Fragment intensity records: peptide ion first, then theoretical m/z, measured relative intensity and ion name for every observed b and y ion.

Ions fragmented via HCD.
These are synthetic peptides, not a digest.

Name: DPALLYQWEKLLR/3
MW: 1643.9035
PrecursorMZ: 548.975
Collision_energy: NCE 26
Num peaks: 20
175.119 4 y1
213.087 17 b2
284.124 42 b3
288.203 2 y2
397.208 18 b4
401.287 3 y3
422.756 3 y6 2+
486.785 8 y7 2+
510.292 7 b5
529.382 4 y4
568.317 51 y8 2+
624.859 100 y9 2+
658.425 5 y5
673.356 2 b6
681.401 67 y10 2+
716.919 60 y11 2+
765.446 2 y12 2+
844.504 10 y6
972.562 4 y7
1135.626 3 y8

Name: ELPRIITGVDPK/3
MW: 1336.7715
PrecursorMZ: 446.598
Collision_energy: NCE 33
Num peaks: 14
147.113 26 y1
243.134 7 b2
244.166 100 y2
258.145 3 y5 2+
359.193 9 y3
458.261 3 y4
496.288 2 b4
499.803 1 y9 2+
515.282 13 y5
548.330 17 y10 2+
609.372 3 b5
616.330 22 y6
722.456 2 b6
729.414 1 y7

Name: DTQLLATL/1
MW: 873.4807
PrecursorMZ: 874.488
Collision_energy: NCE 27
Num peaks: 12
132.102 1 y1
217.082 4 b2
233.150 5 y2
304.187 1 y3
345.140 63 b3
417.271 2 y4
458.225 100 b4
530.355 2 y5
571.309 39 b5
642.346 25 b6
658.413 1 y6
743.393 9 b7

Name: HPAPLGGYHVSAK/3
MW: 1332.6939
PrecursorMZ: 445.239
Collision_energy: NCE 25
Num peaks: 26
147.113 17 y1
218.150 3 y2
235.119 24 b2
271.158 12 y5 2+
287.161 4 b6 2+
305.182 9 y3
306.156 15 b3
352.690 4 y6 2+
381.201 8 y7 2+
403.209 10 b4
404.250 14 y4
409.711 13 y8 2+
465.733 17 b9 2+
514.780 100 y10 2+
541.309 17 y5
550.298 33 y11 2+
558.783 9 b11 2+
573.314 3 b6
594.301 12 b12 2+
598.825 66 y12 2+
630.336 11 b7
761.394 6 y7
793.399 9 b8
818.416 24 y8
931.500 5 y9
1028.552 9 y10

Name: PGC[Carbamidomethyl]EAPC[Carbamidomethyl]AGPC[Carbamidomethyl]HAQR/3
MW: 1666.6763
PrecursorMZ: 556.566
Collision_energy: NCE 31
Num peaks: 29
155.081 19 b2
175.119 11 y1
256.140 5 y4 2+
303.178 10 y2
315.112 18 b3
374.215 14 y3
384.682 26 y6 2+
413.193 26 y7 2+
444.155 12 b4
448.711 13 y8 2+
511.274 13 y4
515.192 29 b5
528.727 14 y9 2+
577.253 100 y10 2+
612.245 5 b6
612.772 40 y11 2+
671.304 10 y5
677.293 12 y12 2+
757.308 22 y13 2+
768.357 28 y6
772.275 8 b7
785.819 42 y14 2+
825.378 35 y7
843.312 4 b8
896.416 24 y8
900.334 5 b9
1056.446 8 y9
1153.499 19 y10
1224.536 5 y11

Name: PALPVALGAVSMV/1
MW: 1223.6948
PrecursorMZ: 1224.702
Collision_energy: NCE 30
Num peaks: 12
169.097 20 b2
282.181 56 b3
379.234 19 b4
478.302 35 b5
549.340 100 b6
662.424 52 b7
719.445 27 b8
747.407 6 y8
790.482 62 b9
889.551 28 b10
943.528 17 y10
976.583 14 b11

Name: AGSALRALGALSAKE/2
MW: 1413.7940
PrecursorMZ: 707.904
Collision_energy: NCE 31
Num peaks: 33
148.060 4 y1
216.098 3 b3
276.155 89 y2
287.135 3 b4
347.193 29 y3
399.235 2 b9 2+
400.219 4 b5
434.225 33 y4
434.754 12 b10 2+
491.296 7 b11 2+
534.812 12 b12 2+
547.309 12 y5
556.320 9 b6
564.840 1 y11 2+
570.330 3 b13 2+
600.359 2 y12 2+
618.346 3 y6
627.357 6 b7
634.378 9 b14 2+
643.875 15 y13 2+
672.386 3 y14 2+
675.367 11 y7
740.441 25 b8
788.451 3 y8
797.463 9 b9
859.488 3 y9
868.500 34 b10
981.584 46 b11
1015.589 2 y10
1068.616 41 b12
1128.674 1 y11
1139.653 100 b13
1267.748 1 b14

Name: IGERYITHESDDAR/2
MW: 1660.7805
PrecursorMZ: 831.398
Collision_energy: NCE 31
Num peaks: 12
175.119 14 y1
246.156 100 y2
361.183 27 y3
456.257 3 b4
563.242 5 y5
681.823 18 y11 2+
708.823 6 b12 2+
829.344 4 y7
1099.553 12 b9
1206.539 5 y10
1301.612 19 b11
1416.639 69 b12

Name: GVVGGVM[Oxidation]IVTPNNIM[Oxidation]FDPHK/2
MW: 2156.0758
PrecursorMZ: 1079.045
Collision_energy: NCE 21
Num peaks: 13
147.113 21 y1
381.224 76 y3
469.277 34 b6
729.396 49 b8
828.465 73 b9
922.955 18 y16 2+
929.512 48 b10
1001.000 32 y18 2+
1228.578 100 y10
1329.626 97 y11
1428.694 45 y12
1541.778 17 y13
1688.813 24 y14

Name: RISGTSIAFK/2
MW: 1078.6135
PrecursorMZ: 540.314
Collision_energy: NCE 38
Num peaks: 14
147.113 82 y1
270.192 2 b2
294.181 53 y2
358.208 2 b7 2+
365.218 19 y3
414.246 2 b4
478.302 2 y4
515.294 7 b5
602.326 90 b6
715.410 68 b7
723.404 2 y7
786.447 100 b8
923.520 2 y9
933.515 22 b9